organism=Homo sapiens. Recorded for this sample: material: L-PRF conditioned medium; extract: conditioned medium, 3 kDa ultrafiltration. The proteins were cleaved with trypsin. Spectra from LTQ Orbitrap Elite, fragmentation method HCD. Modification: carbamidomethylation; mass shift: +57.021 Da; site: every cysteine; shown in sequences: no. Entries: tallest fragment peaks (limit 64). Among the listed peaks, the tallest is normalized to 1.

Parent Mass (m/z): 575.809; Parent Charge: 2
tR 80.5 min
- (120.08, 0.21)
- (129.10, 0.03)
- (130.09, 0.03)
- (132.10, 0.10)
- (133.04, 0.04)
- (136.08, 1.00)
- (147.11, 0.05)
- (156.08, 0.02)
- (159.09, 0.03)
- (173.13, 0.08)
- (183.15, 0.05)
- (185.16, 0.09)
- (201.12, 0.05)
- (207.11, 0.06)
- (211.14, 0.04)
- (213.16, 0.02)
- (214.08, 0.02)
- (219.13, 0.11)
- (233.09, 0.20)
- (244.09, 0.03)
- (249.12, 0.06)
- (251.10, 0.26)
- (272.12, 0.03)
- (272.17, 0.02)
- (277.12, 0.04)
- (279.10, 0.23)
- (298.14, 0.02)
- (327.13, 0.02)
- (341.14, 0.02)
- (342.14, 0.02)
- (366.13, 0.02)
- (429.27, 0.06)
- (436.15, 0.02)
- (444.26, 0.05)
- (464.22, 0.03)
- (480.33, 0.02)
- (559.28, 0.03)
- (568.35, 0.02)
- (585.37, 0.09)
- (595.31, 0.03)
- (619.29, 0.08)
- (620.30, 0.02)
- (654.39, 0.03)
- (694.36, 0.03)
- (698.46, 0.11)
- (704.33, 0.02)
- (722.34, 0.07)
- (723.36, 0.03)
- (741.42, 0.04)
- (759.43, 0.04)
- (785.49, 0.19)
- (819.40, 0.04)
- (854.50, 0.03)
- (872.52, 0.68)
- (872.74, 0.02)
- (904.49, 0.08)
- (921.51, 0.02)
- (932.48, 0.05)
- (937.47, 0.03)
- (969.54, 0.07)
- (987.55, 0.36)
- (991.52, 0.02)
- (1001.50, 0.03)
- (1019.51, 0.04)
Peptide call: YDSSLRPLSI
Confidence: firm
Explained intensity: 71% | Bonds covered: 9 of 9 | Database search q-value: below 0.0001 | Neutral mass: 1149.603 Da | Peptide ends: one end was not made by the enzyme
Labelled peaks:
132.10,y1+
136.08,immonium Y
183.15,int. PL-CO
201.12,y2-H2O+
211.14,int. PL
219.13,y2+
251.10,a2+
279.10,b2+
366.13,b3+
429.27,y4+
444.26,int. SSLR
480.33,int. LRPL
568.35,y5-NH3+
585.37,y5+
698.46,y6+
704.33,b6-H2O+
722.34,b6+
785.49,y7+
819.40,b7+
854.50,y8-H2O+
872.52,y8+
904.49,a8+
932.48,b8+
969.54,y9-H2O+
987.55,y9+
991.52,a9+
1001.50,b9-H2O+
1019.51,b9+